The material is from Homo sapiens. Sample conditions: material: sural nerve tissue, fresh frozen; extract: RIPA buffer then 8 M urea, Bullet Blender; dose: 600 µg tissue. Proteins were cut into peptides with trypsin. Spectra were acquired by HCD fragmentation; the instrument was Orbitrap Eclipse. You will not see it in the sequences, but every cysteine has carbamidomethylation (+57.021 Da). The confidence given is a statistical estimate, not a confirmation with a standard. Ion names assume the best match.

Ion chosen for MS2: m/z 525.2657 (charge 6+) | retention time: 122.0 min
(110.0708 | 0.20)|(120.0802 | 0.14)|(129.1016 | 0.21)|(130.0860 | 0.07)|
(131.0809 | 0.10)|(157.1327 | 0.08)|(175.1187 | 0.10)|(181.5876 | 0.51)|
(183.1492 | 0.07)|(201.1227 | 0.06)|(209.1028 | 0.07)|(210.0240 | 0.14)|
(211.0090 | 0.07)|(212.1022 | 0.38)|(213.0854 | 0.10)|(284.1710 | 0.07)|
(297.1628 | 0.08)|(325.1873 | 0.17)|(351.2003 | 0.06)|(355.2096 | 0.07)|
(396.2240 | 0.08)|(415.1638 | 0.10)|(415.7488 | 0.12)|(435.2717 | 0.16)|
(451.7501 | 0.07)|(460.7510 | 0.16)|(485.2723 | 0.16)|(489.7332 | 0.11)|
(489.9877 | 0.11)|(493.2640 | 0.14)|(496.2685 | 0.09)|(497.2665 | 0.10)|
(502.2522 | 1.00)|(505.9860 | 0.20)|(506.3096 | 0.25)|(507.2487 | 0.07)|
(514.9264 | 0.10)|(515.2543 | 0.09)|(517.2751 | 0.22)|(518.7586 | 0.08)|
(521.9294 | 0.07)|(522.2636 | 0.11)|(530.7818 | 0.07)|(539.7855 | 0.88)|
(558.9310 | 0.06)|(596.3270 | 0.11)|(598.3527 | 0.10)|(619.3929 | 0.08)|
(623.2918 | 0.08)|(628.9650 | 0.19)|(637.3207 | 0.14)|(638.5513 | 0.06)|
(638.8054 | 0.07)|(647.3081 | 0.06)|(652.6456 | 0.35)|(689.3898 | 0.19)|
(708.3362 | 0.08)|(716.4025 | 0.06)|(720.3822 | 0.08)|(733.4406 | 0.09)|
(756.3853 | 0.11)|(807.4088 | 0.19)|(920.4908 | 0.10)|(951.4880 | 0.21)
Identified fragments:
284.1710	y2 +HK
355.2096	y3 +A
720.3822	y6 +DLH
807.4088	y7 +S
920.4908	y8 +L
460.7510	y8++
496.2685	y9++ +A
539.7855	y10++ +S
485.2723	b5
598.3527	b6 +L
596.3270	b12++
514.9264	b15+++ +VD[Cation:Na]D
628.9650	b18+++ +MPN
652.6456	b19+++ +A
129.1016	y1-H2O
130.0860	y1-NH3
451.7501	y8-H2O++
530.7818	y10-H2O++
396.2240	b4-H2O
522.2636	prec-H2O^6
110.0708	Imm-H
Leading candidate: KVADALTNAVAHVDDMPNALSALSDLHAHK plus a sodium ion in place of a proton (+21.982 Da), site not determined - 0.40
Observed mass: 3145.551 Da